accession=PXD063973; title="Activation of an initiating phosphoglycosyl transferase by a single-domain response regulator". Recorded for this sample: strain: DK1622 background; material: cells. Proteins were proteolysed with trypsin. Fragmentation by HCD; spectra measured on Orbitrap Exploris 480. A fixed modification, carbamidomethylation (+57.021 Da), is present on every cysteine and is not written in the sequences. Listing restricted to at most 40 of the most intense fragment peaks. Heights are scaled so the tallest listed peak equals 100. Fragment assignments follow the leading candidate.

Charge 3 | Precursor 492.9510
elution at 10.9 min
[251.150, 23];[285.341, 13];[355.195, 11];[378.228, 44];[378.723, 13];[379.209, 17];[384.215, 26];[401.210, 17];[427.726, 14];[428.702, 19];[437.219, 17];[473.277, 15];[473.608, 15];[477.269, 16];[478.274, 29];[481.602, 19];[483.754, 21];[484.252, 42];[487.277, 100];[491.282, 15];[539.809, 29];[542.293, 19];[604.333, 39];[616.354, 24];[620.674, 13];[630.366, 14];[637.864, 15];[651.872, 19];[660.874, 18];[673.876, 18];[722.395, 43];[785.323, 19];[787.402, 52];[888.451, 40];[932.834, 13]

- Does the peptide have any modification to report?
  No.

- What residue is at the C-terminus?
  Arginine, written R.

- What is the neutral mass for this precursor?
  The m/z less the proton mass (1.00728), all multiplied by 3, is 1475.831 Da.

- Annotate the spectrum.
  722.395 = y(6), 539.809 = y(9)^2, 604.333 = y(10)^2, 378.228 = b(6)^2, 491.282 = b(8)^2, 616.354 = b(10)^2, 651.872 = b(11)^2, 673.876 = y(11)-NH3^2, 487.277 = prec-NH3^3, 484.252 = int. TRPE

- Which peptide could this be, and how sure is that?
  LREVTRPEIHAR 99%